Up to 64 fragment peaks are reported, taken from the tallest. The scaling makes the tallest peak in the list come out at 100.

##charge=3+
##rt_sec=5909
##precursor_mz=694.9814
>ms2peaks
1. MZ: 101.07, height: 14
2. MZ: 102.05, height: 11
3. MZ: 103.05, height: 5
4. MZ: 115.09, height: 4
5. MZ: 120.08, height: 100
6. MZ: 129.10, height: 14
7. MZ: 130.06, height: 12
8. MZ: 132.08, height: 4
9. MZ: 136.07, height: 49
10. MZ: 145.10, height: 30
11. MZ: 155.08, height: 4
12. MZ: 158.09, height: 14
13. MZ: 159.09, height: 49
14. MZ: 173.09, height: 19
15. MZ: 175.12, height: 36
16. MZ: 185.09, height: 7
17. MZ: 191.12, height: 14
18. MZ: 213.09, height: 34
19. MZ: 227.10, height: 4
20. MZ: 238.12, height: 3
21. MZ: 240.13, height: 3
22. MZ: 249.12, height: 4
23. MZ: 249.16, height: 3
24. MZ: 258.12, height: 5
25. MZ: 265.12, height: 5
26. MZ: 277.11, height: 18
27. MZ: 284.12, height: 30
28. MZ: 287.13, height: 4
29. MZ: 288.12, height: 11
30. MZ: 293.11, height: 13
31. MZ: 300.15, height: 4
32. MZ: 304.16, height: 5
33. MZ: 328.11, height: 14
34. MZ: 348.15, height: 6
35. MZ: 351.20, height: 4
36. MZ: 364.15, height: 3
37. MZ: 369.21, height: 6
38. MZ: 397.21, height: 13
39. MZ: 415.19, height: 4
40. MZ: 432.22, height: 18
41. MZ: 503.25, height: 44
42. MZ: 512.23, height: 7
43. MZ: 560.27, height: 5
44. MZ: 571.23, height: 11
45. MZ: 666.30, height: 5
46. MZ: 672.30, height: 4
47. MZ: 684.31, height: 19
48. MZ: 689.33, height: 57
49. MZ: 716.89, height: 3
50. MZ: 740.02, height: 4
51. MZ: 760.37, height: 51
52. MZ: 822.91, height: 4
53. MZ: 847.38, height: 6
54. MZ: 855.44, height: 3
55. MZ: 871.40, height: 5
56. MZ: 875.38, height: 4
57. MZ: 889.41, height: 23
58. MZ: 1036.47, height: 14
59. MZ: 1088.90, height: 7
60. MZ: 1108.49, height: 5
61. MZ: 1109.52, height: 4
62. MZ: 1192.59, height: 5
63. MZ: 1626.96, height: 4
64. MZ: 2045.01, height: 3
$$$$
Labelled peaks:
- immonium Q, 101.07
- immonium E, 102.05
- immonium F, 120.08
- immonium Y, 136.07
- a_2+, 145.10
- b_2-H2O+, 155.08
- y_1-NH3+, 158.09
- immonium W, 159.09
- b_2+, 173.09
- y_1+, 175.12
- DP-CO internal, 185.09
- DP internal, 213.09
- FE-CO internal, 249.12
- AW internal, 258.12
- YE-CO internal, 265.12
- FE internal, 277.11
- ADP internal, 284.12
- y_2-NH3+, 287.13
- b_3+, 288.12
- YE internal, 293.11
- DAL internal, 300.15
- y_2+, 304.16
- DPD internal, 328.11
- EAF internal, 348.15
- YEA internal, 364.15
- PDAL internal, 397.21
- y_3-NH3+, 415.19
- y_3+, 432.22
- y_4+, 503.25
- b_6+, 571.23
- b_7-H2O+, 666.30
- y_5-NH3+, 672.30
- b_7+, 684.31
- y_5+, 689.33
- y_6+, 760.37
- b_8+, 847.38
- y_7-H2O+, 871.40
- y_7+, 889.41
- y_8+, 1036.47
Candidate peptides: {"TADPDALYEAFEAWAQER": 0.99}
Molecular formula: C93H131N23O32 | Error: -5.1 ppm | Cleavages seen: 13 of 17 | Source protein: Helicase (SCO1152, Q9KZJ3) | Position in protein: 27-44 | Species: Streptomyces coelicolor | Residues whose order the peaks leave open: T1-A2, P4-A6, E9-A10

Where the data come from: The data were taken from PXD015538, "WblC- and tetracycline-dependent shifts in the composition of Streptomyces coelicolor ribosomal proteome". The sample material stems from Streptomyces coelicolor A3(2). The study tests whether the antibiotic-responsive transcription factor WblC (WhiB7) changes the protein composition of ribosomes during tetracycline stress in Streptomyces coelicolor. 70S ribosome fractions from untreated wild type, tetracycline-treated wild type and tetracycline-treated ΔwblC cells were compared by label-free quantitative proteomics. Sample details: strain: A3(2); material: 70S ribosome fraction; genotype: wild type; treatment: untreated. The digesting enzyme was trypsin. Precursors were fragmented using HCD; instrument: Q Exactive.